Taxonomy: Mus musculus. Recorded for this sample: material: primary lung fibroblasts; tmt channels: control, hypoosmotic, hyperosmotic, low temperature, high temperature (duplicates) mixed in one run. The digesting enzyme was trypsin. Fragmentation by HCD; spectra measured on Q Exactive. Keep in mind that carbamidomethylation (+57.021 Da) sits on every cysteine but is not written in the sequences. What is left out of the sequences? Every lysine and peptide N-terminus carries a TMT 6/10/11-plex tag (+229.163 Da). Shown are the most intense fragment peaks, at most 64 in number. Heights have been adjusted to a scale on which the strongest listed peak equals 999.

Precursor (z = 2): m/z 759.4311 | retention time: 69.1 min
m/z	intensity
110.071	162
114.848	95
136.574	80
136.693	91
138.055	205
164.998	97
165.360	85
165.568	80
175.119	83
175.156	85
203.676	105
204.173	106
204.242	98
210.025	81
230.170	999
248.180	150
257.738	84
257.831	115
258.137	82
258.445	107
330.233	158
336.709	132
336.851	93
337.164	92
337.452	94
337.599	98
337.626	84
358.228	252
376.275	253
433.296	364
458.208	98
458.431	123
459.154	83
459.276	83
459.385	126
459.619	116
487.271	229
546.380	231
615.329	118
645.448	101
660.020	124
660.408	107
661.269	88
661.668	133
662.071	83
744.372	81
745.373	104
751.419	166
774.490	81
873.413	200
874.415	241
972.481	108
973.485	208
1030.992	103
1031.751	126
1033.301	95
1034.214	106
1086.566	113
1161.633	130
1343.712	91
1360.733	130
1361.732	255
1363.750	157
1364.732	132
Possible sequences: {"QEQEEVLGK": "99%"}
Modifications: only the fixed ones
Precursor error: -1.7 ppm
Share of listed intensity explained: 36%
Organism: Mus musculus
Order not fixed by the main ion series: none
Fragment ions:
230.170	whole tag
330.233	a1
358.228	b1
376.275	y1
433.296	y2
459.276	a2
487.271	b2
546.380	y3
615.329	b3
645.448	y4
744.372	b4
774.490	y5
873.413	b5
972.481	b6